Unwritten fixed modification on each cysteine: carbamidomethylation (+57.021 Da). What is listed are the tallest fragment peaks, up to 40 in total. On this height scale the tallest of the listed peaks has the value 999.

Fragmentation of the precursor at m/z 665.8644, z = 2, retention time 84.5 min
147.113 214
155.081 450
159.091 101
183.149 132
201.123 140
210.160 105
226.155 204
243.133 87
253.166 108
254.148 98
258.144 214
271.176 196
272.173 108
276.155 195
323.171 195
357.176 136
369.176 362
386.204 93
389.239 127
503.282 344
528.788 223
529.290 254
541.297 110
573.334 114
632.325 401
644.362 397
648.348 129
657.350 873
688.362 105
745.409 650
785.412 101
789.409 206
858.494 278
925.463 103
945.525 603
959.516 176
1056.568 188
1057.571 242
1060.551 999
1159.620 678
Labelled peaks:
147.113: y1 +K
276.155: y2 +E
389.239: y3 +L
503.282: y4 +N
632.325: y5 +E
745.409: y6 +L
858.494: y7 +L
945.525: y8 +S
1060.551: y9 +D
1159.620: y10 +V
271.176: b2 +(+43.01)-KV
386.204: b3 +D
258.144: y2-H2O
253.166: b2-H2O
254.148: b2-NH3
369.176: b3-NH3
925.463: b8-NH3
657.350: p-NH3++
201.123: int(SL)
243.133: int(LE)
357.176: int(LEN)
Top candidate: (+43.01)-KVDSLLENLEK (99%)
Modified residues: carbamylation on the N-terminus; Calculated mass: 1329.7140 Da; Mass error: +0.2 ppm; Explained intensity: 66%; Bond coverage: 10 of 10; Precursor neutral mass: 1329.714 Da

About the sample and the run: Biological source: Homo sapiens. The sample: strain: NB4; material: cells; medium: RPMI-1640; method: label-free nanoLC-MS/MS, Q Exactive, Top10 HCD. MS2 fragmentation method: HCD.